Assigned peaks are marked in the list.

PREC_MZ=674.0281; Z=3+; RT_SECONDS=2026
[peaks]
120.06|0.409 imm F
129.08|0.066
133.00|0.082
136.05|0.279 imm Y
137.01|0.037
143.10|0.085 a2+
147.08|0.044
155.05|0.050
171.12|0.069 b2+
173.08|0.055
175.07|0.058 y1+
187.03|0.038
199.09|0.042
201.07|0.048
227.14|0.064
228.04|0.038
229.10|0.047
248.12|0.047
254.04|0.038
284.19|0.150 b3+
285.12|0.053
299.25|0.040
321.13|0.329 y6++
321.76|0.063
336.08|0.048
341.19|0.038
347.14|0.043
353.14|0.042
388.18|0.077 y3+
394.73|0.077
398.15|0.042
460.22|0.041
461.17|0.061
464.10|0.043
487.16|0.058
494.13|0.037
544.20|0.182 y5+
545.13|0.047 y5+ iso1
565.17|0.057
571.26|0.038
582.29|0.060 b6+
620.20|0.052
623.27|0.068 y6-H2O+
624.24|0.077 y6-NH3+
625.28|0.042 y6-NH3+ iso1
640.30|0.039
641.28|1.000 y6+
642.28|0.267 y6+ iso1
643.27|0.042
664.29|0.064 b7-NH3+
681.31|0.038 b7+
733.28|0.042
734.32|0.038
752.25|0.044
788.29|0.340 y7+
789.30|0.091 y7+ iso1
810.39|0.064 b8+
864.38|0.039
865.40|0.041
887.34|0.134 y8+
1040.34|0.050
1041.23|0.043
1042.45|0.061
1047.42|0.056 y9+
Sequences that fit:
* GIILNAVEYC(cam)VFPGVVNR - secure, 99%
Modifications: carbamidomethylation on C10 | Explained intensity: 67% | Cleavages seen: 12 of 17 | Stretches of unproven order: G1-I2, L4-A6, G14-V15, V16-N17

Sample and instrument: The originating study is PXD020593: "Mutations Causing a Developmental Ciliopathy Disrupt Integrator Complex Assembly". Species in the dataset: Drosophila melanogaster and Homo sapiens. Experimental condition: strain: S2. Proteins were proteolysed with trypsin. Measurements were performed with Orbitrap Fusion as the instrument. Fragments were measured at unit resolution, so match them within 0.5 m/z.